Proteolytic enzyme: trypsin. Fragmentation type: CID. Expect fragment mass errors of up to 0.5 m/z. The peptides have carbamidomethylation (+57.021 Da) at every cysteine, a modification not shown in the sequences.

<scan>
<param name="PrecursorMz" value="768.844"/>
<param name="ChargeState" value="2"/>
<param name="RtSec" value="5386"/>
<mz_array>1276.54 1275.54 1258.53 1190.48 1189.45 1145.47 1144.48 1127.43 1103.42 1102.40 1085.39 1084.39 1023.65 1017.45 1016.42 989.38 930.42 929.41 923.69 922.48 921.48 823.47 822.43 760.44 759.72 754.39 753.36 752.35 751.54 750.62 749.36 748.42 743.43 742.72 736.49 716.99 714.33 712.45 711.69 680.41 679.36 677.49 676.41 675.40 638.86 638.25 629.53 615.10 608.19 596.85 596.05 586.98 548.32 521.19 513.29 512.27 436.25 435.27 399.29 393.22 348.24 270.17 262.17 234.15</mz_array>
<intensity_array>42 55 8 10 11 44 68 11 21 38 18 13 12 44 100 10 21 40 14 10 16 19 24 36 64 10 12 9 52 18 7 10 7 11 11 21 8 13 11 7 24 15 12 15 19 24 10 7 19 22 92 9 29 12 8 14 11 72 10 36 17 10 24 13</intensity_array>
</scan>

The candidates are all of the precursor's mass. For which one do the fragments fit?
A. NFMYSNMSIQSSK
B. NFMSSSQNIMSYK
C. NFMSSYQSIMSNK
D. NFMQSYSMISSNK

Result: D, NFMQSYSMISSNK. Tally of matched b and y ions: 7 for A, 6 for B, 10 for C and 17 for D.

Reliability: 99%
Fragment annotation: a2 at 234.15 | b2 at 262.17 | y3 at 348.24 | b3 at 393.22 | y4 at 435.27 | y4 iso1 at 436.25 | b4 at 521.19 | y5 at 548.32 | b5 at 608.19 | y11++ at 638.25 | y6 at 679.36 | y6 iso1 at 680.41 | a6 at 743.43 | b6-H2O at 753.36 | precursor-H2O++ at 759.72 | y8 at 929.41 | y8 iso1 at 930.42 | b8 at 989.38 | y9 at 1016.42 | y9 iso1 at 1017.45 | b9-H2O at 1084.39 | b9-NH3 at 1085.39 | b9 at 1102.40 | b9 iso1 at 1103.42 | y10 at 1144.48 | y10 iso1 at 1145.47 | b10 at 1189.45 | b10 iso1 at 1190.48 | b11-H2O or y11-NH3 at 1258.53 | y11 at 1275.54